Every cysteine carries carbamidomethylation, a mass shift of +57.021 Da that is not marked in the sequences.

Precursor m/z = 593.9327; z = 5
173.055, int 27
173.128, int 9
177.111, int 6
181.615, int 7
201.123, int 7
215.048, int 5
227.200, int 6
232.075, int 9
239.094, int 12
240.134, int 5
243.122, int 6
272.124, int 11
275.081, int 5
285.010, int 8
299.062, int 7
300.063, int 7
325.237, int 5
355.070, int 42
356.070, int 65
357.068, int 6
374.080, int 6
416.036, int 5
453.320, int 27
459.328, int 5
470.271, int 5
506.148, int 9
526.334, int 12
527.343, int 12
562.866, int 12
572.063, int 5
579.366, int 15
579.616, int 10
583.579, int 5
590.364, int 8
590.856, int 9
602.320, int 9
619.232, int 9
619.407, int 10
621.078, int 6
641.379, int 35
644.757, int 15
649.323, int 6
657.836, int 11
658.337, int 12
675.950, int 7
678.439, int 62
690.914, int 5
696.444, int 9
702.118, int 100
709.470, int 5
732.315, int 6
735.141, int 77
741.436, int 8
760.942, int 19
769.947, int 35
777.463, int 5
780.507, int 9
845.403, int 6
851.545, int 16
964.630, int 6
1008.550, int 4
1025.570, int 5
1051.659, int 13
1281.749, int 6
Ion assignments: y_4 (459.328), y_6 +HL (709.470), y_7 +A (780.507), y_8 +A (851.545), y_9 +I (964.630), y_10 +S (1051.659), y_10^2 (526.334), y_11^2 +E (590.856), y_12 +T (1281.749), y_12^2 (641.379), y_13^2 +V (690.914), y_14^2 +T (741.436), y_15^2 +G (769.947), b_2 +AC (232.075), b_4 +NC (506.148), b_5 +L (619.232), b_6 +L (732.315), b_7 +L (845.403), b_11^2 (657.836), y_15-H2O^2 (760.942), b_11-NH3^2 (649.323), int(KVNQ) (470.271), b_11^2+i (658.337)
Match: ACNCLLLKVNQIGTVTESIAAHLLAKK
How sure: 99%
Modifications: only the fixed ones
Formula: C129H225N37O38S2
Calculated monoisotopic mass: 2964.6253 Da
Precursor error: +0.6 ppm
Bond coverage: 17 of 26
Order taken from the database: A1-C2, N3-C4, K8-Q11, H22-L23, L24-K27

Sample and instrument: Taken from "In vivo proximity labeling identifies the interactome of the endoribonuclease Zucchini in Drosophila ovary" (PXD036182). Organism of origin: Drosophila melanogaster. Protease for the digest: trypsin. The fragmentation method was HCD, and the measurements were made on Orbitrap Eclipse.